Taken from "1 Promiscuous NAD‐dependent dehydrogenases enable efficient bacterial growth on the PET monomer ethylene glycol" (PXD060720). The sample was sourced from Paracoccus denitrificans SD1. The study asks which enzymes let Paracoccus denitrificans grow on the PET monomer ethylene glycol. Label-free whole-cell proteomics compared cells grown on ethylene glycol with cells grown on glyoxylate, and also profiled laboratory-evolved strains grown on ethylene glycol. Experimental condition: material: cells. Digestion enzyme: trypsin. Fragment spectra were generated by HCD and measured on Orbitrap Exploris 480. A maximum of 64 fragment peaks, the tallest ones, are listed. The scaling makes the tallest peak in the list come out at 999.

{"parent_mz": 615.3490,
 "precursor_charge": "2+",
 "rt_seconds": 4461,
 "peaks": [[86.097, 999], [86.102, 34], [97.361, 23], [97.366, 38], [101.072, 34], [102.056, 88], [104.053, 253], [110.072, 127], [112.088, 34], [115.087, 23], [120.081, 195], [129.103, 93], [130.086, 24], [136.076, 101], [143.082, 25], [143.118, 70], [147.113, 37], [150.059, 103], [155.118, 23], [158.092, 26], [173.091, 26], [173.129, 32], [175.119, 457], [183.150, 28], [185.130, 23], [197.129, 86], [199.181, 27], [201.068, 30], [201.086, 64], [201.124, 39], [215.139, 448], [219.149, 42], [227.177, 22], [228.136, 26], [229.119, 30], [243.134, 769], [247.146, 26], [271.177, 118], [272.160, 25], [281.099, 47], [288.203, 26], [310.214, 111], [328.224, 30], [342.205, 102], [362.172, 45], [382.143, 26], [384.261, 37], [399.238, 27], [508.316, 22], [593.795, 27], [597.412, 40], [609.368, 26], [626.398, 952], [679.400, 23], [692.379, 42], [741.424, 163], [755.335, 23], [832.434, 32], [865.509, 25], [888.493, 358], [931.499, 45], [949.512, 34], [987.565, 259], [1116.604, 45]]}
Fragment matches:
- y1 +R, 175.119
- y5, 626.398
- y6 +D, 741.424
- y7 +F, 888.493
- y8 +V, 987.565
- y9 +E, 1116.604
- b2 +IE, 243.134
- b3 +V, 342.205
- y1-NH3, 158.092
- y3-NH3, 399.238
- y5-NH3, 609.368
- a2, 215.139
- int(IL-CO), 199.181
- int(EV-CO), 201.124
- int(VF-CO), 219.149
- int(IL), 227.177
- int(EV), 229.119
- int(VF), 247.146
- int(VFD), 362.172
- imm(L/I), 86.097
- imm(Q), 101.072
- imm(E), 102.056
- imm(R-NH3), 112.088
- imm(F), 120.081
Rank 1: IEVFDPILQR
Certainty: good
Next best: IEVFDPIQLR, speculative
The peaks leave doubt about the order of one residue pair.
Monoisotopic mass: 1228.6816 Da
Mass error: +1.5 ppm
Protein: Uncharacterized protein (Pden_0517, A1AZD5)
Taxon: Paracoccus denitrificans
Neutral mass: 1228.683 Da